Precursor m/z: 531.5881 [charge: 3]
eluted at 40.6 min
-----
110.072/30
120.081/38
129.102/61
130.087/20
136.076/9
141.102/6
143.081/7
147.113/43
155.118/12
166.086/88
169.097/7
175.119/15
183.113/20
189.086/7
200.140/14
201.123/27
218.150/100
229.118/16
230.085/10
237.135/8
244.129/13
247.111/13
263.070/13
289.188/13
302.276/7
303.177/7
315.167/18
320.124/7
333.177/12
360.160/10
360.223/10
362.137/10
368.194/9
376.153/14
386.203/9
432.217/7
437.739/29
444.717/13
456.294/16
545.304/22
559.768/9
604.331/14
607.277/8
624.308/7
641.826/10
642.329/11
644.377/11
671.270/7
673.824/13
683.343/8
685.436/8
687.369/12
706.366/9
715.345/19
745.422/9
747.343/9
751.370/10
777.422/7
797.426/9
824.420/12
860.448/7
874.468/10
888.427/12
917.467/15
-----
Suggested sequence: VM(ox)DLMVHM(ox)ATVDAK
ID confidence: 0.99
Theoretical neutral mass: 1591.7408 Da | Mass error: +1.0 ppm | Share of listed intensity explained: 51% | Cleavages seen: 10 of 13 | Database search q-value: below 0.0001 | Protein: Glyceraldehyde-3-phosphate dehydrogenase (GAP, D7FSU9)
Peak labels: 110.072 [H immonium] | 129.102 [y1-H2O] | 130.087 [y1-NH3] | 147.113 [y1] | 183.113 [b2-CH4SO] | 200.140 [y2-H2O] | 201.123 [y2-NH3] | 218.150 [y2] | 247.111 [b2] | 315.167 [y3-H2O] | 333.177 [y3] | 360.160 [internal DLM] | 362.137 [b3] | 376.153 [internal M(ox)DL] | 444.717 [y8 2+] | 559.768 [y10 2+] | 604.331 [y6] | 641.826 [y12-CH4SO 2+] | 642.329 [y12-CH4SO 2+ isotope] | 673.824 [y12 2+] | 687.369 [y7-CH4SO] | 715.345 [y13-CH4SO 2+] | 747.343 [y13 2+] | 751.370 [y7] | 888.427 [y8]

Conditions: Sample species: Ectocarpus siliculosus. The peptides result from digestion with trypsin. Spectra were acquired by HCD fragmentation; the instrument was Q Exactive HF-X.